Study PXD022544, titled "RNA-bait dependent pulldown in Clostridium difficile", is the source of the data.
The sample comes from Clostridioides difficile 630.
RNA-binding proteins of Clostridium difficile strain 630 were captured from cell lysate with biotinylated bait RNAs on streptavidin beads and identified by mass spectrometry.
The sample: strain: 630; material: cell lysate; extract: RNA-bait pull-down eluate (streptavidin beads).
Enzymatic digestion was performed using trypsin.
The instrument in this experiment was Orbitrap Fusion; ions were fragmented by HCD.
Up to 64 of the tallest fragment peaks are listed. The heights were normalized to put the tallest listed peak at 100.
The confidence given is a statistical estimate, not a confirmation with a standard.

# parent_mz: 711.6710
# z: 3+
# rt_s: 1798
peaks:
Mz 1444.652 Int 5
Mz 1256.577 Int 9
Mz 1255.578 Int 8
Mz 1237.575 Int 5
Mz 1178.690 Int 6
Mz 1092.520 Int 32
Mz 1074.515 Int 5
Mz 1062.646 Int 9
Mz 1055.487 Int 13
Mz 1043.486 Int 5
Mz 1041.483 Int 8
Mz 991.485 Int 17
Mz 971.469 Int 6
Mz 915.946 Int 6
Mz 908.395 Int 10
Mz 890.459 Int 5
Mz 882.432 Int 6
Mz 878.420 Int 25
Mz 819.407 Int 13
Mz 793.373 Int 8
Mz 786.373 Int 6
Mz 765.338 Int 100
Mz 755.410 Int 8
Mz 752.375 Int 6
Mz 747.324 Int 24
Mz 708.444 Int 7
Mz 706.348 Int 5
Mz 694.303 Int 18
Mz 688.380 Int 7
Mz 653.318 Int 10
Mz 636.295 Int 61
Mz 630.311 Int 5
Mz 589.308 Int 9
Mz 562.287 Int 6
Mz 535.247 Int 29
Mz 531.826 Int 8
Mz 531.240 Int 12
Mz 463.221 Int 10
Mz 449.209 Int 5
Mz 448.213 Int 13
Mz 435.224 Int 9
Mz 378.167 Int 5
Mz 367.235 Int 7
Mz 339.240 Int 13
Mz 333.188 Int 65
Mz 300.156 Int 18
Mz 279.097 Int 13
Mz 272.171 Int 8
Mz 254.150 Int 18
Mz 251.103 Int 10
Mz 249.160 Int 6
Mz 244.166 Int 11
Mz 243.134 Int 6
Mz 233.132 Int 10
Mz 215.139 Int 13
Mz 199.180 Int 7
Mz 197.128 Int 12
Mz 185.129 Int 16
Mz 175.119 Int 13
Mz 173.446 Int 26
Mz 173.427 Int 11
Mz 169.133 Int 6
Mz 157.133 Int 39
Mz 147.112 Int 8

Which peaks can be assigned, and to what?
157.133 = a2, 175.119 = y1, 185.129 = b2, 215.139 = internal-IE-28, 243.134 = internal-IE, 251.103 = internal-DY-28, 279.097 = internal-DY, 300.156 = b3, 333.188 = y3, 378.167 = internal-DYV, 435.224 = a4, 448.213 = y4, 463.221 = b4, 535.247 = y5, 562.287 = b5, 636.295 = y6, 747.324 = y7-18, 765.338 = y7, 878.420 = y8, 890.459 = b8, 1041.483 = y9, 1074.515 = b10-18, 1092.520 = b10, 1237.575 = b11-18, 1255.578 = b11, 1256.577 = b11+i

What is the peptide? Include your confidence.
AIDYVKEASDYIETSDGTR [99%]

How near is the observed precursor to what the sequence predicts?
Compared with the calculated m/z (711.6709), the error amounts to +0.1 ppm.

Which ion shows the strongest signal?
mz=765.338; ion=y7; description=the last 7 residues (ETSDGTR), charge 1+

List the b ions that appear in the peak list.
b2, b3, b4, b5, b8, b10 and b11.

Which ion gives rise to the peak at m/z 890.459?
The peak at m/z 890.459 comes from b8, that is, the first 8 residues (AIDYVKEA), charge 1+.